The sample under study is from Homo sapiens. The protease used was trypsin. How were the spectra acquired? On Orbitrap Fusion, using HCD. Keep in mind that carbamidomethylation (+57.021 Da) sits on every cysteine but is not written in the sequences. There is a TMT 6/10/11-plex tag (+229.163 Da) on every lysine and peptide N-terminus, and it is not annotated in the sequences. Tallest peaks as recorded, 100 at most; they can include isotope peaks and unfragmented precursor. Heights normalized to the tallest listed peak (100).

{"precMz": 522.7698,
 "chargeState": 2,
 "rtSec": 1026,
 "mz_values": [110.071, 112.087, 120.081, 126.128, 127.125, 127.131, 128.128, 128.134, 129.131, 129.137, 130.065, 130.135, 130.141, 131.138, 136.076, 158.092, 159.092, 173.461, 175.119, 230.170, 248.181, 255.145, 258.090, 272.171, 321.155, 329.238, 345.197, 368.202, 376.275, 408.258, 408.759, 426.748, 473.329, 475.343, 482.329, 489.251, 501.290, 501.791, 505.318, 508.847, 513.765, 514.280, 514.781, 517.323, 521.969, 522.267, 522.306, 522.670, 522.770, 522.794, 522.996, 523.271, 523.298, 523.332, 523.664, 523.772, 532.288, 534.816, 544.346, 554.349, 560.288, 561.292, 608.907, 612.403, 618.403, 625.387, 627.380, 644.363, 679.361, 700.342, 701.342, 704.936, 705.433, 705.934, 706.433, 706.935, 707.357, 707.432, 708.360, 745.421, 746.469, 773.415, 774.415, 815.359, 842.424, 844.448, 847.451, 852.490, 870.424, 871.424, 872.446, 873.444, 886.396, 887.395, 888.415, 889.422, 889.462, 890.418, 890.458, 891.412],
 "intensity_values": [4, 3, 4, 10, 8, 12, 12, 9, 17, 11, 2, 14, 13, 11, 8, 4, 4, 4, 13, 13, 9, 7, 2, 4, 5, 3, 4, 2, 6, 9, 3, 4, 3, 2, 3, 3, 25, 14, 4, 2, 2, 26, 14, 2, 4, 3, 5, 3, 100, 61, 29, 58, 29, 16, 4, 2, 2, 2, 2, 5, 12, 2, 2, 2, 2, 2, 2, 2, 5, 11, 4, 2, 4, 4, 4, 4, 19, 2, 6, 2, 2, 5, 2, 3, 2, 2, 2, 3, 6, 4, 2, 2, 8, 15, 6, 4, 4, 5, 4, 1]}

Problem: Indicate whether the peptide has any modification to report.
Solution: No modification to report.

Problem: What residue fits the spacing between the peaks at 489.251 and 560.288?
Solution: The gap is 71.037, which matches alanine (A), residue mass 71.037.

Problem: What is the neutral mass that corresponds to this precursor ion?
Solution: The value is 1043.525 Da, the product of (m/z − 1.00728) and 2.

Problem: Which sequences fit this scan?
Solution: DGSAFYR
Match confidence: 95%

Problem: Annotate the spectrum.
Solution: 112.087 [imm. R-17], 120.081 [imm. F], 126.128 [reporter], 127.125 [reporter], 127.131 [reporter], 128.128 [reporter], 128.134 [reporter], 129.131 [reporter], 129.137 [reporter], 130.135 [reporter], 130.141 [reporter], 131.138 [reporter], 136.076 [imm. Y], 158.092 [y1-17], 175.119 [y1], 230.170 [whole tag], 321.155 [y2-17], 345.197 [b1], 489.251 [b3], 513.765 [parent-18(2+)], 522.770 [parent(2+)], 523.271 [parent(2+) iso1], 560.288 [b4], 561.292 [b4 iso1], 679.361 [a5], 700.342 [y6], 701.342 [y6 iso1], 707.357 [b5], 708.360 [b5 iso1], 842.424 [a6], 870.424 [b6], 871.424 [b6 iso1]